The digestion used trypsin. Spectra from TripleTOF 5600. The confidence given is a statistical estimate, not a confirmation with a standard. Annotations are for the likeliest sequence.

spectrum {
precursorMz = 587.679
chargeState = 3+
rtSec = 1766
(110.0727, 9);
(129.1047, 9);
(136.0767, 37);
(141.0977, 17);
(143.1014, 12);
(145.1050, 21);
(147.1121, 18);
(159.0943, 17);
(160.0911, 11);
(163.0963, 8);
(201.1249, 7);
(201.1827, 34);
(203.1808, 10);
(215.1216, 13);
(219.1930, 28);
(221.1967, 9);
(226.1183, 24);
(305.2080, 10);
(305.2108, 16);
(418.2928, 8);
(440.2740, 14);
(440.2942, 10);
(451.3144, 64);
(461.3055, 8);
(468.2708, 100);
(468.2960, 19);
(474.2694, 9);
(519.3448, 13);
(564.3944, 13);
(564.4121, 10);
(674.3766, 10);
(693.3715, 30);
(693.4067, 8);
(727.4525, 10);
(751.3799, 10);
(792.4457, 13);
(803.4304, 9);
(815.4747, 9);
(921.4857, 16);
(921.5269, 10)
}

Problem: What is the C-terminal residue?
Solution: Residue: lysine (K).

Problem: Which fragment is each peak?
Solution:
m/z 305.2080: intact tag
m/z 440.2740: a(1)
m/z 451.3144: y(1)
m/z 468.2708: b(1)
m/z 564.3944: y(2)
m/z 693.3715: b(3)
m/z 727.4525: y(3)
m/z 792.4457: b(4)
m/z 921.4857: b(5)

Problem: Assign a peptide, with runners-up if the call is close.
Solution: {"(itraq8)-YPQVELYLK(itraq8)": "good, 90%", "(itraq8)-YPQVEIYLK(itraq8)": "speculative, 10%"}

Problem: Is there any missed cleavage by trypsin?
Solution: No missed sites.

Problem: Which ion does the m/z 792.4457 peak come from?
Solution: The signal at m/z 792.4457 corresponds to b(4), namely the first 4 residues (YPQV), charge 1+.